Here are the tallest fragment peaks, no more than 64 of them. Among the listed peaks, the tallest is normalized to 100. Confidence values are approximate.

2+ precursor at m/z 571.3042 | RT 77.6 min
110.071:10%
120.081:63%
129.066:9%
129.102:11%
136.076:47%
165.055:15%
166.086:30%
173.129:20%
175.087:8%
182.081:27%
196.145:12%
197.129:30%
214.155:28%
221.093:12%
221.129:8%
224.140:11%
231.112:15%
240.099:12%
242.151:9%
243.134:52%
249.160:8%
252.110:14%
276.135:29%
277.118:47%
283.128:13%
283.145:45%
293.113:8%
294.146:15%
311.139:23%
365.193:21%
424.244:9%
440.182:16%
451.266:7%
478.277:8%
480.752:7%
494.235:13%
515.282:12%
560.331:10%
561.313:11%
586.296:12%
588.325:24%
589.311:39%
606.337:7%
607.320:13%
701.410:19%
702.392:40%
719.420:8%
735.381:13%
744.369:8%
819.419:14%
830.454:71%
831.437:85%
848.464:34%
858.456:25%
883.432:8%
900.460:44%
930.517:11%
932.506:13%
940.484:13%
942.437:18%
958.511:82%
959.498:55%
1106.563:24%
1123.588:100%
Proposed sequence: QLINHIEQF
Assignment confidence: 99%
Calculated mass: 1140.5928 Da | Precursor error: +1.0 ppm | Intensity explained: 57% | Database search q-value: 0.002 | From protein: X-ray repair cross-complementing protein 5 (XRCC5, P13010) | Observed mass: 1140.594 Da
Explained peaks: y1 +F = 166.086, y2 +Q = 294.146, y7 = 900.460, b2 +QL = 242.151, b5 +INH = 606.337, b6 +I = 719.420, b7 +E = 848.464, y2-H2O = 276.135, y2-NH3 = 277.118, y7-NH3 = 883.432, b2-H2O = 224.140, b4-H2O = 451.266, b5-H2O = 588.325, b5-NH3 = 589.311, b6-H2O = 701.410, b6-NH3 = 702.392, b7-H2O = 830.454, b7-NH3 = 831.437, b8-H2O = 958.511, b8-NH3 = 959.498, a2 = 214.155, int IE = 243.134, int NH = 252.110, int INH = 365.193, int LINH = 478.277, int NHIE = 494.235, imm H = 110.071, imm F = 120.081

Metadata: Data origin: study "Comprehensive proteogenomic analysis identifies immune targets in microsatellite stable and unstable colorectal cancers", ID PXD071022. Organism(s): Homo sapiens. Recorded for this sample: material: primary tumor tissue (colon); clinical group: gastrointestinal stromal tumor; extract: HLA class I peptides (W6/32 immunoprecipitation). There was no protease digestion in this experiment. MS instrument: Orbitrap Ascend.